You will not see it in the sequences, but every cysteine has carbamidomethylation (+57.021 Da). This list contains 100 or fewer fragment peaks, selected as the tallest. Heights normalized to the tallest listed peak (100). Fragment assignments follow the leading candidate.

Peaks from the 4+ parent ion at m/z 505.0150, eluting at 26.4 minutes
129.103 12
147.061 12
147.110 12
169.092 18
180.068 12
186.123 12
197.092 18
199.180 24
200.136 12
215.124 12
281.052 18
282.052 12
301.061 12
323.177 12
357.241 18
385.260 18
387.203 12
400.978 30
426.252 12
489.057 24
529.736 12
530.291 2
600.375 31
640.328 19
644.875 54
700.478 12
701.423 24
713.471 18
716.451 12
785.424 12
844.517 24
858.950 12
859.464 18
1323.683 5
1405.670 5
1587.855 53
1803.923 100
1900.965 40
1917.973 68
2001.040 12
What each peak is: 1803.923 [y15], 1917.973 [y16], 1587.855 [y13], 1900.965 [y16-NH3], 600.375 [y5], 197.092 [b2-NH3], 357.241 [y6^2], 385.260 [y3], 713.471 [y6], 186.123 [a2], 785.424 [y13-H2O^2], 858.950 [y14^2]
Best hit: VNSELDRMETELSKLPR
Confidence: 0.90
Could also be: -
PTMs: none; Monoisotopic mass: 2016.0310 Da; Mass error: -0.0 ppm; Matched intensity: 47%; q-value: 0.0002; Measured neutral mass: 2016.031 Da; Residues the ladder does not order: L5-E11, S13-K14, L15-R17

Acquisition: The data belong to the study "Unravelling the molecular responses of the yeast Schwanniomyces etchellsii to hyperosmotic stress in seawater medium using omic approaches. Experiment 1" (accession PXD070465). Conditions of this sample: organism: Schwanniomyces etchellsii; strain: CECT 11406; material: yeast cells. Protein digestion was performed with trypsin. MS/MS acquired on TripleTOF 6600+.